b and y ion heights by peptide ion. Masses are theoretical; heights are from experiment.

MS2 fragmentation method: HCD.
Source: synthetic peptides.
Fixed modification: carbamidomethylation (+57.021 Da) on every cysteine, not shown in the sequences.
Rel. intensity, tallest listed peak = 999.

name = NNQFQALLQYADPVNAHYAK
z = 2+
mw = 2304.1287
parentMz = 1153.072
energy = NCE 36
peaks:
147.113   92 [y1]
218.150   63 [y2]
229.093   387 [b2]
357.152   761 [b3]
381.213   160 [y3]
504.220   258 [b4]
518.272   407 [y4]
589.309   206 [y5]
632.279   63 [b5]
703.352   270 [y6]
802.421   60 [y7]
816.400   50 [b7]
899.473   999 [y8]
1014.500   122 [y9]
1085.537   105 [y10]
1248.601   77 [y11]
1489.743   74 [y13]
1602.791   85 [b14]
1602.828   85 [y14]
1673.865   51 [y15]
END

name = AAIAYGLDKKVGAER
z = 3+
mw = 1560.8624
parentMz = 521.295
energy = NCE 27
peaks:
143.081   139 [b2]
175.119   33 [y1]
256.166   229 [b3]
266.148   12 [y5++]
304.162   4 [y2]
327.203   89 [b4]
330.195   17 [y6++]
375.199   8 [y3]
394.243   124 [y7++]
432.220   99 [y4]
451.756   28 [y8++]
490.266   15 [b5]
508.298   31 [y9++]
516.298   7 [b10++]
531.289   80 [y5]
536.809   327 [y10++]
547.287   6 [b6]
565.832   12 [b11++]
594.343   1 [b12++]
618.341   630 [y11++]
653.859   999 [y12++]
659.383   37 [y6]
660.372   11 [b7]
710.401   398 [y13++]
745.920   58 [y14++]
775.398   5 [b8]
787.478   19 [y7]
902.505   14 [y8]
903.493   6 [b9]
1015.589   2 [y9]
1031.588   3 [b10]
1072.611   9 [y10]
1235.674   2 [y11]
END

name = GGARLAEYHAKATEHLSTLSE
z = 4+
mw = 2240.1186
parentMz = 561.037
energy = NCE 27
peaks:
148.060   999 [y1]
235.092   817 [y2]
348.177   7 [y3]
449.224   5 [y4]
478.241   89 [b9++]
513.759   70 [b10++]
531.602   141 [b15+++]
569.297   348 [b16+++]
577.807   42 [b11++]
598.308   307 [b17+++]
613.325   20 [b12++]
631.990   572 [b18+++]
649.340   30 [y6]
655.352   185 [b7]
669.685   454 [b19+++]
698.696   537 [b20+++]
728.371   19 [b14++]
796.900   59 [b15++]
818.416   25 [b8]
853.442   40 [b16++]
896.958   14 [b17++]
947.482   21 [b18++]
955.474   10 [b9]
END

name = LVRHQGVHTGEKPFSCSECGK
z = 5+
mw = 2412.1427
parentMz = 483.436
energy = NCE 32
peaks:
147.113   329 [y1]
204.134   457 [y2]
253.664   260 [b4++]
309.847   150 [b8+++]
317.693   132 [b5++]
346.204   174 [b6++]
364.165   999 [y3]
369.261   115 [b3]
370.639   90 [y6++]
395.738   131 [b7++]
464.267   403 [b8++]
493.208   341 [y4]
506.320   342 [b4]
536.215   229 [y9++]
541.901   111 [y14+++]
543.302   162 [b10++]
558.634   210 [b15+++]
580.240   954 [y5]
607.823   373 [b11++]
671.871   156 [b12++]
691.400   110 [b6]
693.295   179 [y12++]
740.270   400 [y6]
743.819   175 [y13++]
790.468   408 [b7]
827.302   498 [y7]
1071.423   290 [y9]
END